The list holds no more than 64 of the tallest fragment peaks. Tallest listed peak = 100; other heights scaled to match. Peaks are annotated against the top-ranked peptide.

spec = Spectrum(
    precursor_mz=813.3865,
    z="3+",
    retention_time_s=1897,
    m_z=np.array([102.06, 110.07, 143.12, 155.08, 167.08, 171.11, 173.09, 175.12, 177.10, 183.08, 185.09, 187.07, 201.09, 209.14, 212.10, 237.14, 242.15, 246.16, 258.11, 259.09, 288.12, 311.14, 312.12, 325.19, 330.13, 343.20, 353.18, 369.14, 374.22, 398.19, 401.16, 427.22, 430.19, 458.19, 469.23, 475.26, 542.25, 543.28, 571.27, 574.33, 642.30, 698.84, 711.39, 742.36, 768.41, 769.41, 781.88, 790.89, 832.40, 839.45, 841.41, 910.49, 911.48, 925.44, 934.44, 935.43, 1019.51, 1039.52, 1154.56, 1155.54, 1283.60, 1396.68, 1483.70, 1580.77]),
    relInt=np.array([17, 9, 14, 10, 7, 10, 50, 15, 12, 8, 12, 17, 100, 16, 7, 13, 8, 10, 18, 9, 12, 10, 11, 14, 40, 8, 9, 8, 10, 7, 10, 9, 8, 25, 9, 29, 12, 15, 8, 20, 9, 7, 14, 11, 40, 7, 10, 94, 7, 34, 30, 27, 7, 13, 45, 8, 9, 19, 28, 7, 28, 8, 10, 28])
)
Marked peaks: no ion series assigned
Putative peptide: unassigned
Neutral mass: 2437.138 Da

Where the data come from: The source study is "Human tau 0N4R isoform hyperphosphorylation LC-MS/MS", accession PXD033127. organism=Homo sapiens. Recombinant human tau 0N4R was phosphorylated in vitro by PKA followed by either GSK-3beta or SAPK4 to produce hyperphosphorylated tau. Phosphorylation sites were mapped by LC-MS/MS in three independent experiments for each kinase combination. Experimental condition: material: recombinant tau 0N4R protein; genotype: wild type tau; treatment: PKA then GSK-3beta phosphorylation. The digestion used trypsin. The experiment used Q Exactive as its mass spectrometer.